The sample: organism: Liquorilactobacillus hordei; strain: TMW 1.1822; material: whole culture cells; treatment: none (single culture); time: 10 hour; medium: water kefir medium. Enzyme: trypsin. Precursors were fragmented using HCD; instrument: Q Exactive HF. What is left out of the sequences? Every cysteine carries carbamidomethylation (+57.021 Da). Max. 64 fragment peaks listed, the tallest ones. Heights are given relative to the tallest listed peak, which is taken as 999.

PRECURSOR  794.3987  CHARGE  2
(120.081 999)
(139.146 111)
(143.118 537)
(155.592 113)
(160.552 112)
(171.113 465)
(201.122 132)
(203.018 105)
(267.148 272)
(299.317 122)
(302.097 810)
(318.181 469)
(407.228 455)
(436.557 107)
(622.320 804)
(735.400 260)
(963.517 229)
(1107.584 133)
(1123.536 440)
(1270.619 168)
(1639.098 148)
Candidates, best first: {"AVFFCDLIGGTPYK": "99%"}
Modifications: only the fixed ones; Protein match: Multidrug transporter (BSQ49_04080, A0A3Q8CBT4); Protein positions: 57-70; Organism: Liquorilactobacillus hordei; Observed mass: 1586.783 Da; Order taken from the database: A1-V2, D6-L7, G9-T11, P12-K14
Assigned peaks:
- 407.228: y3
- 622.320: y6
- 735.400: y7
- 963.517: y9
- 1123.536: y10
- 1270.619: y11
- 171.113: b2
- 318.181: b3
- 143.118: a2
- 120.081: F immonium